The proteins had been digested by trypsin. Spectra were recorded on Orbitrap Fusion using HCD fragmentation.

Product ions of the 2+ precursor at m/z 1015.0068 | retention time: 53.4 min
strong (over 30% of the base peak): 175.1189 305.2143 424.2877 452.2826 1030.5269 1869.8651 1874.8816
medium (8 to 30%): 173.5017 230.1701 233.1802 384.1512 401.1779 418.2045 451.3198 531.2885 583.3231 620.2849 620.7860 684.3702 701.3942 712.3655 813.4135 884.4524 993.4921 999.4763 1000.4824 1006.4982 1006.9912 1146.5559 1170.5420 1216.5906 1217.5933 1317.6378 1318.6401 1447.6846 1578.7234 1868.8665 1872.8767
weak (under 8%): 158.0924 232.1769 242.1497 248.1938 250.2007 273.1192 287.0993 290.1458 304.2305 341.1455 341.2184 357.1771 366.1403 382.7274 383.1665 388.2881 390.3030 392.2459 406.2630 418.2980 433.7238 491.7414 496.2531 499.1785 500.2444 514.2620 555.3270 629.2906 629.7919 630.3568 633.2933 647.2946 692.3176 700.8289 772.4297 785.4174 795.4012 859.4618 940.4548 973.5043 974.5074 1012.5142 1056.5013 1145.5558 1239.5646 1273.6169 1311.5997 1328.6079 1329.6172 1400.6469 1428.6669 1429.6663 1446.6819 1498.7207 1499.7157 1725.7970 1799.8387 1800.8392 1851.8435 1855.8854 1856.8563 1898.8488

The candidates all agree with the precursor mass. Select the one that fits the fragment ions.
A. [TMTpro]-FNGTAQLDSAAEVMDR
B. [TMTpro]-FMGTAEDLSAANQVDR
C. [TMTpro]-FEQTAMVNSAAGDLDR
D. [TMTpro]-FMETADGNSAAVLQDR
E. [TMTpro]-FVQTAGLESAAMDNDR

Best fit: D
Matching b and y ions: 3 for A, 8 for B, 4 for C, 24 for D and 3 for E.

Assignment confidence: near certain, 99%
Fragment ions: y1-NH3 at 158.0924, y1 at 175.1189, internal LQ at 242.1497, y2-NH3 at 273.1192, internal DGN at 287.0993, y2 at 290.1458, cleaved tag at 305.2143, internal VLQ at 341.2184, internal LQD at 357.1771, y3-NH3 at 401.1779, y3 at 418.2045, a1 at 424.2877, b1 at 452.2826, y4-NH3 at 514.2620, y4 at 531.2885, a2 at 555.3270, b2 at 583.3231, y5 at 630.3568, a3 at 684.3702, y6 at 701.3942, b3 at 712.3655, y7 at 772.4297, a4 at 785.4174, b4-H2O at 795.4012, b4 at 813.4135, y8 at 859.4618, b5 at 884.4524, y9 at 973.5043, b6 at 999.4763, parent-NH3++ at 1006.4982, parent-NH3++ 13C at 1006.9912, y10-H2O at 1012.5142, y10 at 1030.5269, b7 at 1056.5013, y11 at 1145.5558, b8 at 1170.5420, y12 at 1216.5906, y12 13C at 1217.5933, b9-H2O at 1239.5646, y13 at 1317.6378, y13 13C at 1318.6401, b10 at 1328.6079, b10 13C at 1329.6172, y14-H2O at 1428.6669, y14-NH3 at 1429.6663, y14 at 1446.6819, b12 at 1498.7207, b12 13C at 1499.7157